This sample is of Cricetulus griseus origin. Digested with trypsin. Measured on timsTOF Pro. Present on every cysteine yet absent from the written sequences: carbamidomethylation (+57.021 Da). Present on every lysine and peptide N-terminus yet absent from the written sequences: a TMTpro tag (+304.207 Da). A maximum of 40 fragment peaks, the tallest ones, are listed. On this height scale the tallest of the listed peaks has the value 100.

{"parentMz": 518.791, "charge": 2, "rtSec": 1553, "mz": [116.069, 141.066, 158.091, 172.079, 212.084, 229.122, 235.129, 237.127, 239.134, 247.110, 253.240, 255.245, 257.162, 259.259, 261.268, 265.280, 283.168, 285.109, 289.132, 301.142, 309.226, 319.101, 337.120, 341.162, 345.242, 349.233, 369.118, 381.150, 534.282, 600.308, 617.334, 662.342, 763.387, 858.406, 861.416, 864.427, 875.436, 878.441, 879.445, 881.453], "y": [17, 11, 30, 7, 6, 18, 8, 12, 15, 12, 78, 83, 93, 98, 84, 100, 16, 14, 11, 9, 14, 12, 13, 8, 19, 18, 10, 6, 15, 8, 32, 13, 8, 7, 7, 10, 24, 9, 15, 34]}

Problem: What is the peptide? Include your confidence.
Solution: DNAGTVR
Assignment confidence: secure, 99%

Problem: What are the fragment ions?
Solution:
ion	m/z
y1-NH3	158.091
y2-NH3	257.162
b2	534.282
y6-NH3	600.308
y6	617.334
b4	662.342
b5	763.387

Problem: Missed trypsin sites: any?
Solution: No site was missed.